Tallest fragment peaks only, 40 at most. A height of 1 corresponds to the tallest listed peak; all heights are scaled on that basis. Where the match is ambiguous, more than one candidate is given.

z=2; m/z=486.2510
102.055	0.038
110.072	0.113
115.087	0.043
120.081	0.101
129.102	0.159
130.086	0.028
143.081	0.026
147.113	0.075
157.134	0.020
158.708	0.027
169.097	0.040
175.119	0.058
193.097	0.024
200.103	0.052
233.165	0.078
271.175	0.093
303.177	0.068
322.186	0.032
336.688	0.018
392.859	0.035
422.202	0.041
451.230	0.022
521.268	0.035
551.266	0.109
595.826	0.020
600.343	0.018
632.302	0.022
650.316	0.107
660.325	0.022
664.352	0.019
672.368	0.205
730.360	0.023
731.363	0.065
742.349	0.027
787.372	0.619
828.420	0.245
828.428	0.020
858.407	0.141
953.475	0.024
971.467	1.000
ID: LAHEVGW[Dioxidation]K
Confidence in the match: 90%
Competing matches: none
Calculated monoisotopic mass: 970.4872 Da
Intensity explained: 37%
Cleavages seen: 6 of 7
Protein match: Large ribosomal subunit protein uL13 (RPL13A, P40429)
Measured neutral mass: 970.487 Da
Order not shown by the fragments: G6-W7
Assignments: y_6 (787.37) | y_1-H2O (129.10) | y_7 (858.41) | imm H (110.07) | y_5 (650.32) | y_1 (147.11) | y_3 (422.20) | imm E (102.06) | y_4 (521.27) | b_3 (322.19) | y_1-NH3 (130.09) | b_4 (451.23) | y_5-H2O (632.30) | a_2 (157.13)

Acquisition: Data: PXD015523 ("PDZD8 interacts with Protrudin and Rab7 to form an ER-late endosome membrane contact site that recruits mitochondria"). Source species: Homo sapiens. DSP-crosslinked HCT116 lysates; antibody pull-down on protein G magnetic beads, on-column trypsin digestion, C18 StageTips; 50 cm PepMap column, 140 min gradient, Q Exactive Plus, data-dependent top-10 HCD; MaxQuant/Andromeda peak lists. The sample: strain: HCT116; material: cells; treatment: DSP crosslinking; extract: immunoprecipitation, on-bead tryptic digest. Enzyme used for proteolysis: trypsin. Instrument | Q Exactive Plus. These are deconvoluted peaks, so an ion of higher charge, the precursor included, can appear at its 1+ m/z.